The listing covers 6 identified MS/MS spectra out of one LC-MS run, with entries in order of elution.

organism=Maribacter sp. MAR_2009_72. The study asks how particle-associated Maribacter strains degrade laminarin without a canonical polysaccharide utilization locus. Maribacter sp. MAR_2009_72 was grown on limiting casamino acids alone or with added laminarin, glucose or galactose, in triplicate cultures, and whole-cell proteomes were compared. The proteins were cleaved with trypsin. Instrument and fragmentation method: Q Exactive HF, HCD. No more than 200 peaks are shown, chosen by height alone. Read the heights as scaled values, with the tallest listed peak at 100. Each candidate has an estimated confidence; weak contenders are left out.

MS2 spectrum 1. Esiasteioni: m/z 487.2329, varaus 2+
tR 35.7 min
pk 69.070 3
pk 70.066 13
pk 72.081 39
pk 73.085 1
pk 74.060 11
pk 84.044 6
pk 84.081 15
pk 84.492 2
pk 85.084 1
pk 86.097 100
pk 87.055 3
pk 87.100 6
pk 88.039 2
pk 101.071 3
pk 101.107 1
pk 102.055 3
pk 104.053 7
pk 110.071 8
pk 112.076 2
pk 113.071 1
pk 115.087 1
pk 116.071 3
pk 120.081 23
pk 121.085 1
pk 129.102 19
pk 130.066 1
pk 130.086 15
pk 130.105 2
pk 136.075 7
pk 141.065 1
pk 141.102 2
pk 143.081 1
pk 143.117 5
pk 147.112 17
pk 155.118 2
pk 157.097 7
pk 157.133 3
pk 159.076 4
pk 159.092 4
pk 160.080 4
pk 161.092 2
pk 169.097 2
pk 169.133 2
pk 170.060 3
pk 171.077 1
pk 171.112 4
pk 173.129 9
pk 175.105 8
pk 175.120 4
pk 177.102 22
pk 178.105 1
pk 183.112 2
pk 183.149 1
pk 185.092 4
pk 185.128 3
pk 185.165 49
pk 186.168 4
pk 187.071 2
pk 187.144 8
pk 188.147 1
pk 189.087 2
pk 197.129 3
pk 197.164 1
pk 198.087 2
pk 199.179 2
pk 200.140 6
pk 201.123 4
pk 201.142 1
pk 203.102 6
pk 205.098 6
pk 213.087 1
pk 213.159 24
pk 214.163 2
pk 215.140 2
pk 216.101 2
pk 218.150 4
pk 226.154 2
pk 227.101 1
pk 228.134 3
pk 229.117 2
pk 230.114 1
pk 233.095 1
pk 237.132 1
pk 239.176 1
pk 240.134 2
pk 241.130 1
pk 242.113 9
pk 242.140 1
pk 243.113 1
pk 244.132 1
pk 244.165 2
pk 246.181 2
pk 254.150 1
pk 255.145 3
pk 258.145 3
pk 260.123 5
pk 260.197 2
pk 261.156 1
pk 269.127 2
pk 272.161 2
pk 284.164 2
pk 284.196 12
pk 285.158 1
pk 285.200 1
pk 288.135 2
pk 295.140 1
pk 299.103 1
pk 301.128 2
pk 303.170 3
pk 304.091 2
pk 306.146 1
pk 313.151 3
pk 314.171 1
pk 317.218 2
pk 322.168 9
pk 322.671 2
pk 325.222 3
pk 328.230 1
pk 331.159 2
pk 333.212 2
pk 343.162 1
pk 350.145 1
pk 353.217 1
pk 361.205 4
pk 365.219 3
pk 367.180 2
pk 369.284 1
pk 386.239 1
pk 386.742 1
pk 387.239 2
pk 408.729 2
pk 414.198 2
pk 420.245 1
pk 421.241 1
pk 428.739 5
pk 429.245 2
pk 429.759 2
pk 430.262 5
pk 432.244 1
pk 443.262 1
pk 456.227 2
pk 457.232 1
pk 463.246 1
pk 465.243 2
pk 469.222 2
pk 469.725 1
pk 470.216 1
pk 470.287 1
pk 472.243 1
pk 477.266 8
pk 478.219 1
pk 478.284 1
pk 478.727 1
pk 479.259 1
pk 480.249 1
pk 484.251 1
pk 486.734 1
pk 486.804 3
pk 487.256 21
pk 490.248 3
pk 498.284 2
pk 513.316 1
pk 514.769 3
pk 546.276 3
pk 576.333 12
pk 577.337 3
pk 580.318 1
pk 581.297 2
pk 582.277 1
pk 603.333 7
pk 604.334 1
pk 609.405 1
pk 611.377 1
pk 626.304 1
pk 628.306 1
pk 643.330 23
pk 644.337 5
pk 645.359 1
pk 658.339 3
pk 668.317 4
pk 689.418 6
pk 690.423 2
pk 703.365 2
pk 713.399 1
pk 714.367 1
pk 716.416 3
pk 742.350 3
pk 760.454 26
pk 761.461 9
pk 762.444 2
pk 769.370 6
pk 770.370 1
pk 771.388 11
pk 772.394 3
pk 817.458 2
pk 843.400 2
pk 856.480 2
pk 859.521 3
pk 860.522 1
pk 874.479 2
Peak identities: Imm-T 74.060, Imm-K-NH3 84.081, Imm-K-NH3 M+1 85.084, Imm-D 88.039, Imm-K 101.107, Imm-F 120.081, Imm-F M+1 121.085, y1-H2O 129.102, y1-NH3 130.086, y1-H2O M+1 130.105, y1 147.112, a2 177.102, a2 M+1 178.105, y2-H2O 200.140, y2-NH3 201.123, y2-H2O M+1 201.142, b2 205.098, y2 218.150, b3-H2O 288.135, b3 306.146, y3 365.219, precursor-NH3++ 478.727, y4 480.249, y5 581.297, y6 668.317, y7 769.370, y7 M+1 770.370
Top hit: GFTSTDFAK
Probability correct: 0.90
Alternative assignments: -
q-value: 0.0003
Measured neutral mass: 972.451 Da

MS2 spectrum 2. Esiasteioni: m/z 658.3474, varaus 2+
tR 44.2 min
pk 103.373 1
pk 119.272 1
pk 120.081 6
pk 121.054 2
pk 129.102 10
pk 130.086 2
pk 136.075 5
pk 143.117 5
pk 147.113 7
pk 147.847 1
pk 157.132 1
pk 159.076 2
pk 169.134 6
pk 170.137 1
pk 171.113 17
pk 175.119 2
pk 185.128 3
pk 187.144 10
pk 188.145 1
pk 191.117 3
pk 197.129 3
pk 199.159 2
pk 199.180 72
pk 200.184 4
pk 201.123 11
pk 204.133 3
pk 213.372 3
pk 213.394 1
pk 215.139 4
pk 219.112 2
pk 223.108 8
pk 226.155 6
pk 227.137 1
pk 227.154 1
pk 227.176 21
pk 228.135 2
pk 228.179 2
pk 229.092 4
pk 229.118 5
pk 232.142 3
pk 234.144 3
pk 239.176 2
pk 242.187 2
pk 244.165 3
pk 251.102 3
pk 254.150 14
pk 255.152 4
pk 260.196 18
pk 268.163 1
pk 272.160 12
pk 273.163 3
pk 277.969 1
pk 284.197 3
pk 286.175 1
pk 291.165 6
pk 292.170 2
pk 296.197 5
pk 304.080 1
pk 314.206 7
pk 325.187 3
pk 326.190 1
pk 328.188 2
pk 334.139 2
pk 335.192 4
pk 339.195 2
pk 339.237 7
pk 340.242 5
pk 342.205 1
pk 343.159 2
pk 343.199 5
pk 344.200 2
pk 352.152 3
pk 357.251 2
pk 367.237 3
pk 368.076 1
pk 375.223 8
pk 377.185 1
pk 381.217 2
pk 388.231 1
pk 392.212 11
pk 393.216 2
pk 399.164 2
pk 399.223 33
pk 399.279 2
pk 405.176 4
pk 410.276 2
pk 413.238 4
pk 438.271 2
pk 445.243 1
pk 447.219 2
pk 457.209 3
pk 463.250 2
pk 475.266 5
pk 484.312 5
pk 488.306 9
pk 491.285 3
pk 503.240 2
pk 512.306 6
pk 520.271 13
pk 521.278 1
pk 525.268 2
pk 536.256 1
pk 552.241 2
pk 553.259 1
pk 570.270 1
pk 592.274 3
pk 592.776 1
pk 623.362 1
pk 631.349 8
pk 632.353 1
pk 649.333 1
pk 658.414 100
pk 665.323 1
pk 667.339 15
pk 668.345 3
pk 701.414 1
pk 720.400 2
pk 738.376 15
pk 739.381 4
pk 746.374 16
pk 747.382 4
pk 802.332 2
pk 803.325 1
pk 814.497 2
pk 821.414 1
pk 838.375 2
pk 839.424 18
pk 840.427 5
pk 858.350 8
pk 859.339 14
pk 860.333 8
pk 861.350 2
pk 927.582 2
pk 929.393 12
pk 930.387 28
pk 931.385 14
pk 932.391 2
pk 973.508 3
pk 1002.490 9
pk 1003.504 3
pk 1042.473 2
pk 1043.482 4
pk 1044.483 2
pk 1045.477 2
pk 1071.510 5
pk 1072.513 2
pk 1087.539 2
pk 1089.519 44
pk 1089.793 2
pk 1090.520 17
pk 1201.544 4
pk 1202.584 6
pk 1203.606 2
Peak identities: Imm-F 120.081, y1-H2O 129.102, y1-NH3 130.086, Imm-Y 136.075, y1 147.113, a2 199.180, a2 M+1 200.184, b2 227.176, b2 M+1 228.179, y2 234.144, b3-H2O 296.197, b3 314.206, internal-SYT-H2O 334.139, y3 335.192, internal-SYT 352.152, y4-H2O 445.243, y4 463.250, y5-NH3 503.240, y5 520.271, y5 M+1 521.278, y10-H2O++ 536.256, b6-H2O 631.349, b6-H2O M+1 632.353, y6 667.339, y6 M+1 668.345, y7 738.376, y7 M+1 739.381, y8-H2O 821.414, y8 839.424, y8 M+1 840.427, y9 1002.490, y10-H2O 1071.510, y10-H2O M+1 1072.513, y10 1089.519, y10 M+1 1090.520
Top hit: IISYTAFGQTSK
Probability correct: 0.99
Alternative assignments: -
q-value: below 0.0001
Measured neutral mass: 1314.680 Da

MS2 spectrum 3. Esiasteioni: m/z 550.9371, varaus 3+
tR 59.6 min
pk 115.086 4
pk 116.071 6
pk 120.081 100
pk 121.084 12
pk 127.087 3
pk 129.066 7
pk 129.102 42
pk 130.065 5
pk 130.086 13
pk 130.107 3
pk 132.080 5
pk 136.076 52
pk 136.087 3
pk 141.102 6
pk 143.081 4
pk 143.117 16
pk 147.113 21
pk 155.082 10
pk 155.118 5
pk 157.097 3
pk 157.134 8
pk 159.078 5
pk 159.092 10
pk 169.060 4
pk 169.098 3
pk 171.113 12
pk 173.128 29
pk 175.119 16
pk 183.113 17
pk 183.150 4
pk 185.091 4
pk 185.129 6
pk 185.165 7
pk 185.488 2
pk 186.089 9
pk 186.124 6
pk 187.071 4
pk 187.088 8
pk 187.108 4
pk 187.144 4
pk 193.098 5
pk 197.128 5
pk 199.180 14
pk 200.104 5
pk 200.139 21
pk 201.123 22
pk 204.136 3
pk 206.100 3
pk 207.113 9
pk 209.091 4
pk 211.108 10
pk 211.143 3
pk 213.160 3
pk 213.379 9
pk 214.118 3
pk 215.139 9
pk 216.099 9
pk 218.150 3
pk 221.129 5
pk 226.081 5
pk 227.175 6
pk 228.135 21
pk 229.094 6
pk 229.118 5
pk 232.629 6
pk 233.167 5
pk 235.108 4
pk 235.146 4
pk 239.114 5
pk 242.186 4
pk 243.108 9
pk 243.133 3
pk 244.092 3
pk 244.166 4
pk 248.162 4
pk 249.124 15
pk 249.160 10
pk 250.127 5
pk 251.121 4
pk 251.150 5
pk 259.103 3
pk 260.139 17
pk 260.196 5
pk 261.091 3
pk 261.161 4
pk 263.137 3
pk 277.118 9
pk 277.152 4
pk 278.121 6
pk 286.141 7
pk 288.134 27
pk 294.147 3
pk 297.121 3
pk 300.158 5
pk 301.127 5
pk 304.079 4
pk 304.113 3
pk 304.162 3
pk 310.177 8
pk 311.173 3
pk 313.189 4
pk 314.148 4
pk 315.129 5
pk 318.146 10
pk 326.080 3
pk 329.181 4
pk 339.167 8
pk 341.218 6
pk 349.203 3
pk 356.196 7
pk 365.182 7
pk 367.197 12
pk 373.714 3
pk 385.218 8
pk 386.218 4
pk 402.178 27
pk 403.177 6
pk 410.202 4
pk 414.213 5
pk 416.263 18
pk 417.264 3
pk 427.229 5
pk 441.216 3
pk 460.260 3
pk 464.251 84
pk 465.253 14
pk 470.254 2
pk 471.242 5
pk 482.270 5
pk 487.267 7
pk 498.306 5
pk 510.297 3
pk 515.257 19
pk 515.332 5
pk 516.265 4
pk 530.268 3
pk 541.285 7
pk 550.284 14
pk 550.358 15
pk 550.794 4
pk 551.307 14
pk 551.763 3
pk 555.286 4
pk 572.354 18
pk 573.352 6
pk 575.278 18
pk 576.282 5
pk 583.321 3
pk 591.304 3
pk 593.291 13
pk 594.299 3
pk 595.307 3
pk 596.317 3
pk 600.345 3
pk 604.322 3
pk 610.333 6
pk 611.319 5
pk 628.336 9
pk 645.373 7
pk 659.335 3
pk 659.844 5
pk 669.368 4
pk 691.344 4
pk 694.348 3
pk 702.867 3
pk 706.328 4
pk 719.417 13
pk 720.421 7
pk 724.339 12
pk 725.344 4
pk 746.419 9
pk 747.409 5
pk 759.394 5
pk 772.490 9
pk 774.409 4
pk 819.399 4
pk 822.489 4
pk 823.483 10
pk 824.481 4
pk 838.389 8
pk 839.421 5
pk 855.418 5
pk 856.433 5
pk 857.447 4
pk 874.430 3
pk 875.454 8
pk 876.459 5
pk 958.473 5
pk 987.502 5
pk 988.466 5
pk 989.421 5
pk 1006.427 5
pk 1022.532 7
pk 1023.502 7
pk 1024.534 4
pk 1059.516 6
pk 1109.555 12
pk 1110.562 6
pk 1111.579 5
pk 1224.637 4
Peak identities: y1-H2O 129.102, y1-NH3 130.086, y1-H2O M+1 130.107, Imm-Y 136.076, y1 147.113, Imm-W 159.092, y4++ 232.629, a2 260.139, b2 288.134, y2 310.177, internal-PGY 318.146, internal-NLL 341.218, y3 367.197, b3 402.178, b3 M+1 403.177, internal-WNL 414.213, y4 464.251, y4 M+1 465.253, a4 487.267, b4 515.257, b4 M+1 516.265, y5-H2O 575.278, y5-H2O M+1 576.282, y5 593.291, y5 M+1 594.299, b5-H2O 610.333, b5-NH3 611.319, b5 628.336, y6-H2O 706.328, y6 724.339, y6 M+1 725.344, y7 838.389, y9-NH3 1006.427
Top hit: TWNLLANNMEPGYK
Probability correct: 0.99
Alternative assignments: -
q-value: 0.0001
Measured neutral mass: 1649.789 Da

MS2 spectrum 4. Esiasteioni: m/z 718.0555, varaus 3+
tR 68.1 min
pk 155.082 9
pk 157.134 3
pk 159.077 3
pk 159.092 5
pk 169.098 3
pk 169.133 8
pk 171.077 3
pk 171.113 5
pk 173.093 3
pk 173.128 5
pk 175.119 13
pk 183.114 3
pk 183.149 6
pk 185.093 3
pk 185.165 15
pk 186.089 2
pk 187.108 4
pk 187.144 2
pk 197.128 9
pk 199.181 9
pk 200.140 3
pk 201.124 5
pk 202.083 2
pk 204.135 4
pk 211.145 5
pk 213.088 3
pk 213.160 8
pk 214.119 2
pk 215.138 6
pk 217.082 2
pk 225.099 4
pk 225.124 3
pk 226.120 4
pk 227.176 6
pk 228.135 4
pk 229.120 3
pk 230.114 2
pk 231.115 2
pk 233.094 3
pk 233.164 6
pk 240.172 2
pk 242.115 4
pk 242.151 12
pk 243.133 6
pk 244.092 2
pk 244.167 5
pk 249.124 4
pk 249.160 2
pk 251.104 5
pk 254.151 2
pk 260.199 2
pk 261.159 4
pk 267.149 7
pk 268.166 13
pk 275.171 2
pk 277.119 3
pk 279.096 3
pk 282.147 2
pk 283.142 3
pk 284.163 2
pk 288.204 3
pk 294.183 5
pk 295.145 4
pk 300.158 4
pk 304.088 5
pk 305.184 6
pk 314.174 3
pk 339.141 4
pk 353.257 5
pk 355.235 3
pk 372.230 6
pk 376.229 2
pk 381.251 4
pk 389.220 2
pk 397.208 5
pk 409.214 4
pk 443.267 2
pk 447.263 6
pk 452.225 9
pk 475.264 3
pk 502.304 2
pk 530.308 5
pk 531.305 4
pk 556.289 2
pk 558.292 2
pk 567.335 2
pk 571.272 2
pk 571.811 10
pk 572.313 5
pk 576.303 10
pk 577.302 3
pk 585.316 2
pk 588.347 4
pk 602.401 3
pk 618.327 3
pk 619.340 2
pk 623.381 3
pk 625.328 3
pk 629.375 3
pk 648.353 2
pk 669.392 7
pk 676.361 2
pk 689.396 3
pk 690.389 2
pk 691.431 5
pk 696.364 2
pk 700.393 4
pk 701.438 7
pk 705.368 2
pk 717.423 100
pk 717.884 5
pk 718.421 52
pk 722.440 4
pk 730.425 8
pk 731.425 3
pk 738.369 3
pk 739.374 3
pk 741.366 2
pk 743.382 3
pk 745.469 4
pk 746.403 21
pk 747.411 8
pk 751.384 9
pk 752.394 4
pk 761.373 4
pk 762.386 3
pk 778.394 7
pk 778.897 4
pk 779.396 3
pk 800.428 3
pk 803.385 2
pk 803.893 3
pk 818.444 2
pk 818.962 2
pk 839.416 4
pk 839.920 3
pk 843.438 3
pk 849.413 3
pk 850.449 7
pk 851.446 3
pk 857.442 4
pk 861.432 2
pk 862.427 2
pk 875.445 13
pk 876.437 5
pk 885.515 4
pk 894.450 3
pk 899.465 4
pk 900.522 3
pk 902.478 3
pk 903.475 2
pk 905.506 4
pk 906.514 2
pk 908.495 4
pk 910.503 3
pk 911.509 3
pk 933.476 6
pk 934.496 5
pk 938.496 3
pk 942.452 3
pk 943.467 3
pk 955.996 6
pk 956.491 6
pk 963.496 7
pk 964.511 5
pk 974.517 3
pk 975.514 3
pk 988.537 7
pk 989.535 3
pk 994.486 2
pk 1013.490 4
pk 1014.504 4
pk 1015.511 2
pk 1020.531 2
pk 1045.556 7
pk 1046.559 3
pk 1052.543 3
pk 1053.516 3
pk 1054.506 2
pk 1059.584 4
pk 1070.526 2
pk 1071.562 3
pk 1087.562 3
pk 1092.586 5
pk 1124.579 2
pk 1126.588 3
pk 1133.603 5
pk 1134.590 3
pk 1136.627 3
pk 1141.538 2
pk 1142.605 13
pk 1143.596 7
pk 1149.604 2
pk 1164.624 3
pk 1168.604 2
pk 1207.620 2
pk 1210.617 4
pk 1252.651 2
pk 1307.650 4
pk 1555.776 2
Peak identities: b2 155.082, y2-NH3 187.108, y2 204.135, internal-ATG 230.114, a3 240.172, internal-SPG 242.115, b3 268.166, internal-GLE-H2O 282.147, internal-GLE 300.158, y3 305.184, internal-IEA 314.174, a4 353.257, b4 381.251, internal-PGLE 397.208, y5 447.263, y6-H2O 558.292, y12++ 571.811, y12++ M+1 572.313, y6 576.303, y6 M+1 577.302, b6 623.381, y7 689.396, b7 722.440, y8 746.403, y8 M+1 747.411, y9-H2O 857.442, y9 875.445, b9-H2O 905.506, b9-H2O M+1 906.514, y19-NH3++ 934.496, y10 988.537, y10 M+1 989.535, y11 1045.556, y11 M+1 1046.559, y12-H2O 1124.579, a12 1136.627, y12 1142.605, b12 1164.624
Top hit: GPLILEVNSSPGLEGIEAATGK
Probability correct: 0.99
Alternative assignments: -
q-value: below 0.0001
Measured neutral mass: 2151.145 Da

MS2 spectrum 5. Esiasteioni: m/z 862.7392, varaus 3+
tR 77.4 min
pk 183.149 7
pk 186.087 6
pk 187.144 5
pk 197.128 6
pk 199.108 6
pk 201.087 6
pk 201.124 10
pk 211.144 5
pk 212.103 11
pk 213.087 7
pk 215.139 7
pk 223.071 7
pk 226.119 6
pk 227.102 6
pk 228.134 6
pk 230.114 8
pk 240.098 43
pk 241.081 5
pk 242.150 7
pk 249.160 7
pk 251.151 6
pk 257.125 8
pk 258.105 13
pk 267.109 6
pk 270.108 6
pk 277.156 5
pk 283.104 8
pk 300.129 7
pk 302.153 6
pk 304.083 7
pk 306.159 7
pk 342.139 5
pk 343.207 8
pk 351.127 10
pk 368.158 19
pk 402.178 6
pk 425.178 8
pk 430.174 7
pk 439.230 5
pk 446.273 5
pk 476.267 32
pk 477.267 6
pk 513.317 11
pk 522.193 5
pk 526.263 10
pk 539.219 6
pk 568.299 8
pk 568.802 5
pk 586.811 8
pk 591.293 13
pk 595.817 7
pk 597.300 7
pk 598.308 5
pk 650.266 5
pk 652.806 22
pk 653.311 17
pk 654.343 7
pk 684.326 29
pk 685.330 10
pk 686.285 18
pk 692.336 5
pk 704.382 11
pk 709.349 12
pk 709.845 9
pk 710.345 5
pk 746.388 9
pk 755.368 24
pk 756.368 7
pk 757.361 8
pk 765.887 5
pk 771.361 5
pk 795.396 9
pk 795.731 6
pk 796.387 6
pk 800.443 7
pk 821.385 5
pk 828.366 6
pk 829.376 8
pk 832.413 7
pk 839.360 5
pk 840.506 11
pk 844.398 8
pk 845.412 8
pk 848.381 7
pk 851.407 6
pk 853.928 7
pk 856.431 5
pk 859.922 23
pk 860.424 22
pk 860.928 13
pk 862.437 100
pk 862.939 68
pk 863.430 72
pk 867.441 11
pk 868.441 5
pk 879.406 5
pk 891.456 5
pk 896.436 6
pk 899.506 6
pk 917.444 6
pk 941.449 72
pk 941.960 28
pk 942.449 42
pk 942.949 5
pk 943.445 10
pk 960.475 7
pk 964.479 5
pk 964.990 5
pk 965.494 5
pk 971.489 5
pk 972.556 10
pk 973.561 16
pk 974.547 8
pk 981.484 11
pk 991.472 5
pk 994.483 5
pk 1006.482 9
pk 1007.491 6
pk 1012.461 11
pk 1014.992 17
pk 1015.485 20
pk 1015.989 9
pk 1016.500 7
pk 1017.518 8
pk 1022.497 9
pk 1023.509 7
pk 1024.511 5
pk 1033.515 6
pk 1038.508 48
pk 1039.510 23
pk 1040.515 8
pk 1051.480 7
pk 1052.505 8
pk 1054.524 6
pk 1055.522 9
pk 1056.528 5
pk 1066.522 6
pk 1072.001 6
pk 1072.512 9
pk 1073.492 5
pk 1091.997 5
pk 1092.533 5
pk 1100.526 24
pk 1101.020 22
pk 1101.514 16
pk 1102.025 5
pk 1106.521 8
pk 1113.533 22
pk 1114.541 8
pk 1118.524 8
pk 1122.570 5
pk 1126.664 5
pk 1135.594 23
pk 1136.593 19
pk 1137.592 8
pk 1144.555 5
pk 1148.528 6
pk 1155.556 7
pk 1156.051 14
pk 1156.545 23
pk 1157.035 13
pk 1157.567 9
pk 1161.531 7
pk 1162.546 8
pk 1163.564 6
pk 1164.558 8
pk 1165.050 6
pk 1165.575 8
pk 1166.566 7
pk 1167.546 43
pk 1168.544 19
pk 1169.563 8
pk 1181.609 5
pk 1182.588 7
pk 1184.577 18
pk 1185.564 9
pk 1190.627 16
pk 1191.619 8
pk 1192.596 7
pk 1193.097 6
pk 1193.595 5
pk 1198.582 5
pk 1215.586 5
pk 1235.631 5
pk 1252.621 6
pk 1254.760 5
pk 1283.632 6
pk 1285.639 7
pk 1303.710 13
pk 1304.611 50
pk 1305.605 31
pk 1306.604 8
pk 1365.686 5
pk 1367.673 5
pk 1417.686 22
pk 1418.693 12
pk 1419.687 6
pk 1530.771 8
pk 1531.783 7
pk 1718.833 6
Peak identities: internal-QG 186.087, a2 230.114, b2-H2O 240.098, b2-NH3 241.081, internal-YL-CO 249.160, internal-LH 251.151, internal-QQ 257.125, b2 258.105, internal-HE 267.109, internal-YL 277.156, internal-QGN 300.129, internal-GML 302.153, y2 306.159, b3-H2O 368.158, b4-H2O 425.178, y4 476.267, y4 M+1 477.267, b5-H2O 539.219, y5 591.293, y11++ 652.806, y11++ M+1 653.311, b6-H2O 686.285, y6 704.382, y12++ 709.349, y12++ M+1 709.845, y12++ M+2 710.345, y13++ 765.887, y15-NH3++ 851.407, y15++ 859.922, y15++ M+1 860.424, y15++ M+2 860.928, y7 867.441, y7 M+1 868.441, y16++ 941.449, y8 981.484, y17-NH3++ 1006.482, y17++ 1014.992, y17++ M+1 1015.485, y17++ M+2 1015.989, y9 1038.508, y9 M+1 1039.510, y9 M+2 1040.515, y18++ 1072.001, y18++ M+1 1072.512, y19-NH3++ 1091.997, y19++ 1100.526, y19++ M+1 1101.020, y19++ M+2 1101.514, y19++ M+3 1102.025, y20-H2O++ 1155.556, y20-NH3++ 1156.051, y20-NH3++ M+1 1156.545, y20++ 1164.558, y10 1167.546, y10 M+1 1168.544, y11 1304.611, y11 M+1 1305.605, y11 M+2 1306.604, y12 1417.686, y12 M+1 1418.693, y12 M+2 1419.687, y13 1530.771, y13 M+1 1531.783, y15 1718.833
Top hit: EQQGNFYGMLLHEGNYLDAVMR isolated at M+1
Probability correct: 0.90
Alternative assignments: -
Measured neutral mass: 2585.196 Da (M+1 peak)

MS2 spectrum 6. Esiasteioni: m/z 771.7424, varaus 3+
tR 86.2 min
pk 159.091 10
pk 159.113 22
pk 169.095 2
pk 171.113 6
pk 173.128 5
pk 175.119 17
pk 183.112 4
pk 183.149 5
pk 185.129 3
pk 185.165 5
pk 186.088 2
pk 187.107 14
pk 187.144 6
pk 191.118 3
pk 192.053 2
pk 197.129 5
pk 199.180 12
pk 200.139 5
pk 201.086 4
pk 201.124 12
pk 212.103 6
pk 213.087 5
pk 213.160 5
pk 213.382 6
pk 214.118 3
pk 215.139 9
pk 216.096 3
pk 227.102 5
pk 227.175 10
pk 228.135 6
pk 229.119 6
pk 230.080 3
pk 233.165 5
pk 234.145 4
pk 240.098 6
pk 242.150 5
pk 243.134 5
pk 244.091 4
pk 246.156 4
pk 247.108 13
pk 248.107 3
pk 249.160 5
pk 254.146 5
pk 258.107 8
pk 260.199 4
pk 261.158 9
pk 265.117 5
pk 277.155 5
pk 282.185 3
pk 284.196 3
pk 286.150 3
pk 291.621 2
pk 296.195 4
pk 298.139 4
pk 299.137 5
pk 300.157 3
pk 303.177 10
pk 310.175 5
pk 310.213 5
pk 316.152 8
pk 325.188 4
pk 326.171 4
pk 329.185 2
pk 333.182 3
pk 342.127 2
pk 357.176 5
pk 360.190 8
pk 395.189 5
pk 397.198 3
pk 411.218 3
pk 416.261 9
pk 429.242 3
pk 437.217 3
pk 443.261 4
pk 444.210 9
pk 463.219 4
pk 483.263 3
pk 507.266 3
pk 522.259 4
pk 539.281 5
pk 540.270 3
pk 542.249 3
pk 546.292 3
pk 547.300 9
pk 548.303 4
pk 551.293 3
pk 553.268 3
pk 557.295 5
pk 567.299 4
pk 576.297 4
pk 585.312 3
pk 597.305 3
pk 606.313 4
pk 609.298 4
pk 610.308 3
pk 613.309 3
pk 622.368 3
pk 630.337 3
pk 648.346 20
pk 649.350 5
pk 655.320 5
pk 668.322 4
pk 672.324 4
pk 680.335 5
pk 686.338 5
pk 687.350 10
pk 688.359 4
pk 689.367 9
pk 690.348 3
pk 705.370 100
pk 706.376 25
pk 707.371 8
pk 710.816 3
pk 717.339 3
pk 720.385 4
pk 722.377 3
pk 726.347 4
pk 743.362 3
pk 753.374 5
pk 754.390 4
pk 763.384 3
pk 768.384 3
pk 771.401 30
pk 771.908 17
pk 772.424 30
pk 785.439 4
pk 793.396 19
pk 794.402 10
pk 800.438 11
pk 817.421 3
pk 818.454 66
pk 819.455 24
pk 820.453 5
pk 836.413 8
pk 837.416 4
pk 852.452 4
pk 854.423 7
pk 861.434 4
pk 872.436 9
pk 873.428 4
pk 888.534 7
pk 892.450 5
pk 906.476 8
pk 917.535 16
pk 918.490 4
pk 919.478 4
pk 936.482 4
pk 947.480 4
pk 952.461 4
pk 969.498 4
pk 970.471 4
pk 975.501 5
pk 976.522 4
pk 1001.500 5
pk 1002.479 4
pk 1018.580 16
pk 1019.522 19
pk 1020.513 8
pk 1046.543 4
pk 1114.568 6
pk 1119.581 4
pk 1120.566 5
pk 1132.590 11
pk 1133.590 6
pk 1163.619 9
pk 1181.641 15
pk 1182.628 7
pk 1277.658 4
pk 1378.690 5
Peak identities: a2 159.113, b2-H2O 169.095, internal-LG 171.113, internal-SL-CO 173.128, y1 175.119, internal-SL-H2O 183.112, internal-VL-CO 185.165, b2 187.107, internal-SL 201.124, internal-VL 213.160, internal-VE 229.119, internal-LF-CO 233.165, internal-EQ-H2O 240.098, internal-QL 242.150, y2 246.156, internal-YT-H2O 247.108, internal-IY-CO 249.160, internal-EQ 258.107, internal-LF 261.158, internal-YT 265.117, internal-IY 277.155, y3-NH3 286.150, b3-H2O 298.139, y3 303.177, b3 316.152, internal-VEQ 357.176, y4 416.261, b4 444.210, internal-DSLF 463.219, b5-H2O 539.281, b5-NH3 540.270, y5 547.300, y5 M+1 548.303, b5 557.295, y6-H2O 630.337, y6 648.346, y6 M+1 649.350, b6 672.324, y7-H2O 687.350, y7-H2O M+1 688.359, y7 705.370, y7 M+1 706.376, y8-H2O 800.438, y8 818.454, y8 M+1 819.455, y8 M+2 820.453, b8-H2O 854.423, b8 872.436, y9 917.535, b9-H2O 1001.500, b9-NH3 1002.479, y10 1018.580, b9 1019.522, b10-H2O 1114.568, b10 1132.590, b10 M+1 1133.590, y11-H2O 1163.619, y11 1181.641, b11-H2O 1277.658, b12-H2O 1378.690
Top hit: SVEQLDSLFIYTVLGTMLGAR
Probability correct: 0.99
Alternative assignments: -
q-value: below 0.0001
Measured neutral mass: 2312.205 Da